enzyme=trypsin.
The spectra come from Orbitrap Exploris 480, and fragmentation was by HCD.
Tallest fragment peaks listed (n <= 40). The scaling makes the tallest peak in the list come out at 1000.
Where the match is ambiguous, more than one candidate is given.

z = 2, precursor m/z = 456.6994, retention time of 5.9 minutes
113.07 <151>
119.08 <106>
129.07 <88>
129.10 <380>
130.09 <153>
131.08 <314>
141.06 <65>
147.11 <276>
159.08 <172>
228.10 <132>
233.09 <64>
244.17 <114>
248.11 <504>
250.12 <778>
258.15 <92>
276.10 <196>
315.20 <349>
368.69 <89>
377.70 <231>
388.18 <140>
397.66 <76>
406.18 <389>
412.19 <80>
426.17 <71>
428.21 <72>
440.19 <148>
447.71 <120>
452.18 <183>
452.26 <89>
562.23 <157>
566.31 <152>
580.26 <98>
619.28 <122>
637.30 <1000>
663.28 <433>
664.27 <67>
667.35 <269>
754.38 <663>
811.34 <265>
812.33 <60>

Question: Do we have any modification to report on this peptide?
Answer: Yes (propionamide on C2).

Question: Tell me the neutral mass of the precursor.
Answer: Applying (m/z − 1.00728) × 2 yields 911.384 Da.

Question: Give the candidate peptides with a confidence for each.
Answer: {"TC(+71.04)GKSDCK": "90%"}

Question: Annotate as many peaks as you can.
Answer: 147.11 = y1 | 250.12 = y2 | 452.18 = y4 | 637.30 = y6 | 811.34 = y7 | 406.18 = y7++ | 276.10 = b2 | 663.28 = b6 | 129.10 = y1-H2O | 130.09 = y1-NH3 | 233.09 = y2-NH3 | 619.28 = y6-H2O | 397.66 = y7-NH3++ | 248.11 = a2 | 388.18 = int(GKSD)

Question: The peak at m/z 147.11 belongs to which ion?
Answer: The identity of the m/z 147.11 peak is y1: the last residue (K), charge 1+.

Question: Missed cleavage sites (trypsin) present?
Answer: Count: 1. Location: after K4.